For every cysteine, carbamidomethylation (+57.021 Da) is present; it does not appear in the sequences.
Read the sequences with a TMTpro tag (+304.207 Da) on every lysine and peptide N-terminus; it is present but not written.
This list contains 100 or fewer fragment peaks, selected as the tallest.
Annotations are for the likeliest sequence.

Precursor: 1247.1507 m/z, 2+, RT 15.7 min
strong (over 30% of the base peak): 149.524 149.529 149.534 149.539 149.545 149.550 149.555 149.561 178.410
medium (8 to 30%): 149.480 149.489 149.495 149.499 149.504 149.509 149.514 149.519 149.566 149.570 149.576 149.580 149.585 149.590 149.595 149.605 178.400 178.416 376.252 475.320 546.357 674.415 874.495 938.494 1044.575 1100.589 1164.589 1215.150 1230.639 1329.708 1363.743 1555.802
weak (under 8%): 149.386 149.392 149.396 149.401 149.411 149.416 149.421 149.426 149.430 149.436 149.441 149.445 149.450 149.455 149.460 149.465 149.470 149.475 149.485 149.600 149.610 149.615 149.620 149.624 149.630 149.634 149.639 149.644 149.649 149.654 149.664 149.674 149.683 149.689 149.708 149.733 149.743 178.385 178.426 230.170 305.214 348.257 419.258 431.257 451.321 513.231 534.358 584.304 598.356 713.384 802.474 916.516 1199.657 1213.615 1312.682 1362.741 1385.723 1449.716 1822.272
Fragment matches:
  1100.589 y7-CH4SO
  1230.639 b9
  1329.708 b10
  1164.589 y7
  938.494 y5
  874.495 y5-CH4SO
  475.320 b2
  1215.150 precursor-CH4SO++
  546.357 b3
  376.252 b1
  674.415 b4
  1044.575 b7
  1555.802 b12
  348.257 a1
  451.321 y1
  534.358 y2-CH4SO
  802.474 b5
  598.356 y2
  1312.682 b10-NH3
  916.516 b6
  305.214 whole tag
  1385.723 y10-CH4SO
  1449.716 y10
  1199.657 y8-CH4SO
  1213.615 b9-NH3
  713.384 y3
Possible sequences:
* AVAQQNQGEVPEPQDM(+15.99)K, firm
Mods: oxidation on M16; Calculated monoisotopic mass: 2492.2826 Da; Precursor error: +1.7 ppm; Share of listed intensity explained: 23%; Protein match: Cytoplasmic dynein 1 heavy chain 1 (DYNC1H1, Q14204); Residues: 490-506; Measured neutral mass: 2492.287 Da; Termini: one end was not made by the enzyme

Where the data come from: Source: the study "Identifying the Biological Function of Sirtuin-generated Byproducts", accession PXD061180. The biological source of the sample is Homo sapiens. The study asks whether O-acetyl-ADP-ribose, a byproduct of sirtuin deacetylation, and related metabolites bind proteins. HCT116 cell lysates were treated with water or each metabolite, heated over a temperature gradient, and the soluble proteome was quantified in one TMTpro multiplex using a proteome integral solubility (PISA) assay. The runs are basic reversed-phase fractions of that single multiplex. Experimental condition: strain: HCT116; material: cell lysate; extract: soluble fraction after 48-58 °C heat gradient; multiplexed treatments: water control, O-acetyl-ADP-ribose, ADP-ribose, nicotinamide, NAD, AMP (1 mM each). enzyme=trypsin. Peptides were fragmented with HCD and the spectra were recorded on Orbitrap Fusion Lumos.